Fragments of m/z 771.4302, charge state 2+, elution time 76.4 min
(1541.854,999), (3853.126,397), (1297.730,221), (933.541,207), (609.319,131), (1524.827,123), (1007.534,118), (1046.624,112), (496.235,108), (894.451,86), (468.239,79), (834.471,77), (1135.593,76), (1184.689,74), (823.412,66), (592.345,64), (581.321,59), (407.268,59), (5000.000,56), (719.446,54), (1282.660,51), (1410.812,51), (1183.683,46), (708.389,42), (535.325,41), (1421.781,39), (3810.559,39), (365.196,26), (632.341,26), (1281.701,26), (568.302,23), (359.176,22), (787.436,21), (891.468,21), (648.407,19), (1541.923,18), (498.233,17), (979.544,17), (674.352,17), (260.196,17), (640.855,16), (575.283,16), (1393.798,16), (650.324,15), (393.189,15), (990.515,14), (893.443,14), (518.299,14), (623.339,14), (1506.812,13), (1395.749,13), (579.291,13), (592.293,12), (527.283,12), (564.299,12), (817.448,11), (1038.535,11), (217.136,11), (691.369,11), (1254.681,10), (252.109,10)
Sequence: MINHIVDALQFLK, 99%
Share of listed intensity explained: 74% | Cleavages seen: 12 of 12 | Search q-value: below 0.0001 | Observed mass: 1540.846 Da | Order taken from the database: none
Matched peaks:
217.136 a2
252.109 internal-NH
260.196 y2
359.176 b3
365.196 internal-INH
407.268 y3
468.239 a4
496.235 b4
518.299 y4-NH3
535.325 y4
568.302 b10++
581.321 a5
592.293 b5-NH3
592.345 y10++
609.319 b5
640.855 y11-NH3++
648.407 y5
708.389 b6
719.446 y6
817.448 y7-NH3
823.412 b7
834.471 y7
894.451 b8
933.541 y8
979.544 a9
990.515 b9-NH3
1007.534 b9
1046.624 y9
1135.593 b10
1183.683 y10
1282.660 b11
1297.730 y11
1393.798 y12-NH3
1395.749 b12
1410.812 y12
1541.854 p

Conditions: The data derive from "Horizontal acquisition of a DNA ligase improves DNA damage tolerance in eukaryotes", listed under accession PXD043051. Sample from Adineta vaga. Sample conditions: material: whole animal soluble protein extract. The sample was digested using trypsin. Tandem mass spectra were obtained on timsTOF Pro.